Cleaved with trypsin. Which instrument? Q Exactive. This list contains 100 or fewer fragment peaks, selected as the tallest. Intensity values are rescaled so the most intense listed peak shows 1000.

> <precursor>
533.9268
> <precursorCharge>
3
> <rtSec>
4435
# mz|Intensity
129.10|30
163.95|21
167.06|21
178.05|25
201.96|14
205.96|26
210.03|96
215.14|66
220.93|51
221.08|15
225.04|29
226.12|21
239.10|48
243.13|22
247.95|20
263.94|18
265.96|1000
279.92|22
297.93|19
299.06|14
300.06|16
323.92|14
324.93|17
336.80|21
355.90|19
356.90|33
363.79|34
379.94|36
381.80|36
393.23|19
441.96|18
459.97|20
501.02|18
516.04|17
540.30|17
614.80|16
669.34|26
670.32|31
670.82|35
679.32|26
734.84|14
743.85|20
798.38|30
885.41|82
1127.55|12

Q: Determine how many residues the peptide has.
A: Peptide length = 13 residues.

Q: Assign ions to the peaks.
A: y_3 +FAR (393.23) | y_4 +F (540.30) | y_5 +E (669.34) | y_6 +E (798.38) | y_7 +S (885.41) | y_9 +NK (1127.55) | y_10 2+ +T (614.80) | y_11 2+ +E (679.32) | y_12 2+ +E (743.85) | b_2 +LE (243.13) | y_11-H2O 2+ (670.32) | y_11-NH3 2+ (670.82) | y_12-H2O 2+ (734.84) | a_2 (215.14)

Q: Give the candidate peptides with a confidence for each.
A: {"LEETNKSEEFFAR": "99%"}

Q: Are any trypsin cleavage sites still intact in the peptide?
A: 1 found, after K6.